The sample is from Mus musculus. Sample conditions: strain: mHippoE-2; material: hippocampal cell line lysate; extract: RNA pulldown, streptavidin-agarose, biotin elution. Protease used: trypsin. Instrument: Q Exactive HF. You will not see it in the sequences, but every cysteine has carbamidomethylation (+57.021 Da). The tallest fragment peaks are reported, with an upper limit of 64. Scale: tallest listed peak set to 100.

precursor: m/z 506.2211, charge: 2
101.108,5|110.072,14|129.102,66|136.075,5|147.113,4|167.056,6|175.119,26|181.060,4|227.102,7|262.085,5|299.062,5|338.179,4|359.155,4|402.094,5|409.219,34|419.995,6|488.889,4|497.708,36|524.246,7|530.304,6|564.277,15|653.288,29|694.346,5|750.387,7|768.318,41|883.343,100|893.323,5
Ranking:
- KDDEDSFR | very strong
Modifications: none | Chemical formula: C41H62N12O18 | Error: -2.8 ppm | Matched intensity: 63% | Cleavages seen: 6 of 7 | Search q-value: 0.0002 | Protein: 5'-3' exoribonuclease 2 (Xrn2, Q9DBR1) | Organism: Mus musculus | Precursor neutral mass: 1010.428 Da | Order taken from the database: S6-F7
Assigned peaks:
m/z 101.108: a1
m/z 175.119: y1
m/z 227.102: b2-NH3
m/z 359.155: b3
m/z 409.219: y3
m/z 497.708: parent-NH3^2
m/z 524.246: y4
m/z 653.288: y5
m/z 768.318: y6
m/z 883.343: y7